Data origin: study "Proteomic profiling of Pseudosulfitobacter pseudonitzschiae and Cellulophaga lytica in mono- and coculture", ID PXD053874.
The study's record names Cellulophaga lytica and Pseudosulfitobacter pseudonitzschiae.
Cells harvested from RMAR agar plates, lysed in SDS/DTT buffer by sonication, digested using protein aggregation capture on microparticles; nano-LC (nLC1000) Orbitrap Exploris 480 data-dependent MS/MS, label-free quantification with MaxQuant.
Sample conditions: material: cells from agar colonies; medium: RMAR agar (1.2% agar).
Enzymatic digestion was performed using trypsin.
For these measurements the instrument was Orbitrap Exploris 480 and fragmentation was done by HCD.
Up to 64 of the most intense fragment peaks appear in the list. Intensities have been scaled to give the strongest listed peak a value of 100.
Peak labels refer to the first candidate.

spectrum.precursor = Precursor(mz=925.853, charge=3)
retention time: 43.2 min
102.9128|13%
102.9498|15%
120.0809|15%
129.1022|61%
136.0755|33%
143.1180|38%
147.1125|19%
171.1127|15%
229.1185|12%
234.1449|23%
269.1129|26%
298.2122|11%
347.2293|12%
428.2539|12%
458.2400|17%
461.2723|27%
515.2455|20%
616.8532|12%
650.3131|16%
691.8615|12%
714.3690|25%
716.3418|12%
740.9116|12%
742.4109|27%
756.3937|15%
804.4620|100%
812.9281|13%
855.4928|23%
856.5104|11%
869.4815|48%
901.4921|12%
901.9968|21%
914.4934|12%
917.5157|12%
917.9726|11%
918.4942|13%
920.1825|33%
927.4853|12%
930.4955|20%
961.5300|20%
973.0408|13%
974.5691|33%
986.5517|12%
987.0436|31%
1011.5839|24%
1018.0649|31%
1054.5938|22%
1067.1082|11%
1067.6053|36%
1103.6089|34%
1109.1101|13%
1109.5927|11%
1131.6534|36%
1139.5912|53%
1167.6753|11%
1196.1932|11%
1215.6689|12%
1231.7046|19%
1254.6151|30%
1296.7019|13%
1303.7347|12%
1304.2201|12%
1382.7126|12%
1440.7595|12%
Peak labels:
* 147.1125 = y1 +K
* 234.1449 = y2 +S
* 347.2293 = y3 +L
* 461.2723 = y4 +N
* 804.4620 = y7 +PFV
* 974.5691 = y9 +GI
* 1103.6089 = y10 +E
* 1231.7046 = y11 +K
* 1067.1082 = y19 2+
* 171.1127 = b2 +GI
* 515.2455 = b5 +TNE
* 742.4109 = b7 +KV
* 855.4928 = b8 +L
* 428.2539 = b8 2+
* 1054.5938 = b10 +AQ
* 1167.6753 = b11 +I
* 1296.7019 = b12 +E
* 901.4921 = b16 2+
* 986.5517 = b18 2+ +GI
* 129.1022 = y1-H2O
* 143.1180 = a2
* 920.1825 = precursor-NH3 3+
* 458.2400 = int(PFVN)
* 120.0809 = imm(F)
* 901.9968 = b16 2+ isotope
Proposed sequence: GITNEKVLAQIETFKEGIPFVNLSK (confident, 99%)
Theoretical neutral mass: 2774.5218 Da
Cleavages seen: 16 of 24
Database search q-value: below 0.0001
Source protein: DUF4301 domain-containing protein (Celly_1009, F0RE76)
Residues: 15-39
Species: Cellulophaga lytica
Precursor neutral mass: 2774.537 Da
Stretches of unproven order: G1-I2, T3-E5, A9-Q10, T13-F14, G17-I18, P19-V21